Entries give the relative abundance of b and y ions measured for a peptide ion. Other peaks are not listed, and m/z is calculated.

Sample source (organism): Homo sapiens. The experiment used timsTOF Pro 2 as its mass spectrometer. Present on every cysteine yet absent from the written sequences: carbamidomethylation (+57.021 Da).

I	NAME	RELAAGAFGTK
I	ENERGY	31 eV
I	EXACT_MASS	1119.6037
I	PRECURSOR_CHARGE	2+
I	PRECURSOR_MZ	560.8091
mass, height [%], Annotation
669.368, 100, b7
816.436, 85, b8
974.505, 76, b10
835.467, 62, y9
305.182, 58, y3
598.331, 58, b6
873.458, 31, b9
651.346, 27, y7
$$$$

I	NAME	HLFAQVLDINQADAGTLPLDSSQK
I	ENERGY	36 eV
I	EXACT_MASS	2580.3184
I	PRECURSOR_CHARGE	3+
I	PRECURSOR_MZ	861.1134
mass, height [%], Annotation
774.399, 100, y7
768.894, 76, b14++
405.237, 60, b7++
675.862, 60, b12++
993.013, 58, y19++
640.343, 57, b11++
576.314, 54, b10++
519.293, 51, b9++
558.798, 51, y11++
462.751, 49, b8++
449.235, 47, y4
564.262, 46, y5
847.928, 43, b16++
1110.568, 43, b21++
1279.679, 34, b11
1037.578, 31, b9
797.405, 30, b15++
887.483, 30, y8
924.494, 30, b8
597.314, 28, b5
1593.802, 27, b15
1116.589, 27, y11
1045.552, 27, y10
1151.621, 24, b10
1544.755, 23, y15
1430.712, 22, y14
696.383, 21, b6
733.375, 21, b13++
1302.654, 19, y13
809.467, 19, b7
677.346, 16, y6
1231.616, 11, y12
988.531, 8, y9
1350.716, 3, b12
$$$$

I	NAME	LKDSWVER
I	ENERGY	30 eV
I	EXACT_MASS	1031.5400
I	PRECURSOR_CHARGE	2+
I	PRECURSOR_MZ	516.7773
mass, height [%], Annotation
791.368, 100, y6
357.213, 62, b3
403.230, 48, y3
630.325, 46, b5
589.309, 39, y4
676.341, 34, y5
$$$$